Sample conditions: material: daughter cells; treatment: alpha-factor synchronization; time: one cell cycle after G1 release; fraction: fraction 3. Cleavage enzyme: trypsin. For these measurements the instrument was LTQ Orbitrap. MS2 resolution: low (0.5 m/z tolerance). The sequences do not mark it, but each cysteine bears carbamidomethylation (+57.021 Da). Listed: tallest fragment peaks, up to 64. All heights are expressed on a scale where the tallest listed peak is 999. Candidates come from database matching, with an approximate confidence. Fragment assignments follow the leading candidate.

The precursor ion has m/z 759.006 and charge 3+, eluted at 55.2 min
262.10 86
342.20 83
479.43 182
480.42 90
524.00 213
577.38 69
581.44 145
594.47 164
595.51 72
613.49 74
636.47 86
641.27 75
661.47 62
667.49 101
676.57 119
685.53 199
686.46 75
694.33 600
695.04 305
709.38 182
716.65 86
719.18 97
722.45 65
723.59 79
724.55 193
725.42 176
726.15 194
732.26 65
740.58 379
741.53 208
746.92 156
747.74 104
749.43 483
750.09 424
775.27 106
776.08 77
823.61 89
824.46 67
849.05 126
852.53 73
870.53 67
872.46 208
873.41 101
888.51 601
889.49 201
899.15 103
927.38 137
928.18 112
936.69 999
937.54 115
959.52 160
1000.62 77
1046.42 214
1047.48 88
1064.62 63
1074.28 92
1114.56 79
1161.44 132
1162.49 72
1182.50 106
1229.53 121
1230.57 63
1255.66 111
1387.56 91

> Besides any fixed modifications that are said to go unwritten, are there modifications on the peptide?
No, none to report.

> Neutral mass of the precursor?
With 1.00728 as the proton mass, (m/z − 1.00728) × 3 = 2273.996 Da.

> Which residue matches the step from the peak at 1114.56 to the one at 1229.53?
The residue matching the gap of 114.97 is aspartate (D), residue mass 115.03.

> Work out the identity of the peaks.
y4 = 479.43; y5 +D = 594.47; y6 +D = 709.38; y7 +Y = 872.46; y8 +S = 959.52; y9 +S = 1046.42; y9++ = 524.00; y10 +D = 1161.44; y10++ = 581.44; y12 +PE = 1387.56; y12++ = 694.33; y14++ +EE = 823.61; y16++ +PE = 936.69; y17++ +K = 1000.62; y17+++ = 667.49; y18++ +F = 1074.28; y18+++ = 716.65; b8 = 888.51; b10 +PE = 1114.56; b11 +D = 1229.53; b16++ = 899.15; y5-NH3 = 577.38; y12-H2O++ = 685.53; y13-H2O++ = 750.09; b6-NH3 = 613.49; b8-H2O = 870.53; y5 13C = 595.51; y7 13C = 873.41; b8 13C = 889.49; y9 13C = 1047.48; y10 13C = 1162.49; b11 13C = 1230.57

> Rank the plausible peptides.
AGFKPEEEPEDSSYDDFGKK
How sure: 0.99

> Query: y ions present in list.
y4, y5, y6, y7, y8, y9, y10, y12, y14, y16, y17 and y18.

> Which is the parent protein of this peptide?
Histone deacetylase HOS3 (HOS3, Q02959), residues 248 to 267.

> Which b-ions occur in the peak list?
b8, b10, b11 and b16.